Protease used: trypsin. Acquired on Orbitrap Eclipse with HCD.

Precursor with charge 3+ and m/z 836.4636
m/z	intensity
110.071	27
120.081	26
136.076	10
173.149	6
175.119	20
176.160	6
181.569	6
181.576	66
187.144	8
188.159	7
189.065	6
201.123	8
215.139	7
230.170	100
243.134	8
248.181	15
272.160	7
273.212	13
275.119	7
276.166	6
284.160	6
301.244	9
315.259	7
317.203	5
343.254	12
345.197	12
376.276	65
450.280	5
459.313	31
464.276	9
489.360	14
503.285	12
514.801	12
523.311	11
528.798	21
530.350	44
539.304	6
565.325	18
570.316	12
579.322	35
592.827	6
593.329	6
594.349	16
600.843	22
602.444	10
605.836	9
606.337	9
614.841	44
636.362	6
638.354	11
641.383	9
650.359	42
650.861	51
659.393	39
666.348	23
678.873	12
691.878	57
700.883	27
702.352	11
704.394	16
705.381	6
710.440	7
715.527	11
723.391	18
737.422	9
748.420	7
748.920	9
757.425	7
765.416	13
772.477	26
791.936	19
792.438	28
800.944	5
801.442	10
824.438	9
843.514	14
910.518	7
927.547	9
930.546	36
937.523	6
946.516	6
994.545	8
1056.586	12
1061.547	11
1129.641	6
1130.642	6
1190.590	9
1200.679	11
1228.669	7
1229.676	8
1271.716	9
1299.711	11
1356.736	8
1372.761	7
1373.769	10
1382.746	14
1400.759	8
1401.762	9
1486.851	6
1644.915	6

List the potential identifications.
{"[TMT6plex]-DRLLAEETAATISAIEAM[Oxidation]K[TMT6plex]": 0.99}

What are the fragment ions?
  230.170 tag ion
  376.276 y1
  691.878 b11-H2O^2+
  650.861 b10^2+ iso1
  530.350 y3-CH4SO
  614.841 b9^2+
  650.359 b10^2+
  659.393 y4-CH4SO
  930.546 y7-CH4SO
  579.322 b8^2+
  459.313 y2-CH4SO
  792.438 b13-H2O^2+ iso1
  700.883 b11^2+
  772.477 y5-CH4SO
  528.798 b7^2+
  791.936 b13-H2O^2+
  723.391 y4
  594.349 y3
  843.514 y6-CH4SO
  1382.746 b11-H2O
  345.197 b1
  1056.586 b7
  570.316 b8-H2O^2+
  523.311 y2
  1299.711 b10
  1200.679 a9
  1373.769 a11 iso1
  801.442 b13^2+ iso1
  1271.716 a10
  464.276 b6^2+
  606.337 b9-H2O^2+ iso1
  605.836 b9-H2O^2+
  927.547 b6
  748.920 b12-H2O^2+ iso1
  1401.762 b11 iso1
  994.545 y7
  1229.676 b9 iso1
  1400.759 b11
  1228.669 b9
  910.518 b6-NH3
  1372.761 a11
  748.420 b12-H2O^2+
  710.440 b4-NH3
  757.425 b12^2+
  272.160 int. ISA
  705.381 y4-H2O
  800.944 b13^2+
  317.203 a1